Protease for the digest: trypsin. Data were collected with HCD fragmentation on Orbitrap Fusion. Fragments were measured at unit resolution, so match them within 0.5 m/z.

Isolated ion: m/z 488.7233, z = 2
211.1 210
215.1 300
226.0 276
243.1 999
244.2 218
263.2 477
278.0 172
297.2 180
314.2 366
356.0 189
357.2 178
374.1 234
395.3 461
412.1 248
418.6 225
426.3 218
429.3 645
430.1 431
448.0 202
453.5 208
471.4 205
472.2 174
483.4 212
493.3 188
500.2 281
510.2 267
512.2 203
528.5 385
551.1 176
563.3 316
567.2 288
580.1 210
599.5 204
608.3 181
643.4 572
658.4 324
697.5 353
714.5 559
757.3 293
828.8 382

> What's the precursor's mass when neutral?
Taking the proton mass 1.00728 off the m/z and then multiplying by 2 gives 975.432 Da.

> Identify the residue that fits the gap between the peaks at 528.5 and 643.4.
Peak-to-peak difference 114.9; matches aspartate (D), residue mass 115.0.

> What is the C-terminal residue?
The residue is methionine (M).

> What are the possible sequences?
NQADVDALM
Confidence: confident

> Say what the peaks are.
263.2 -> y2 | 243.1 -> b2 | 314.2 -> b3 | 429.3 -> b4 | 528.5 -> b5 | 643.4 -> b6 | 714.5 -> b7 | 226.0 -> b2-NH3 | 297.2 -> b3-NH3 | 510.2 -> b5-H2O | 215.1 -> a2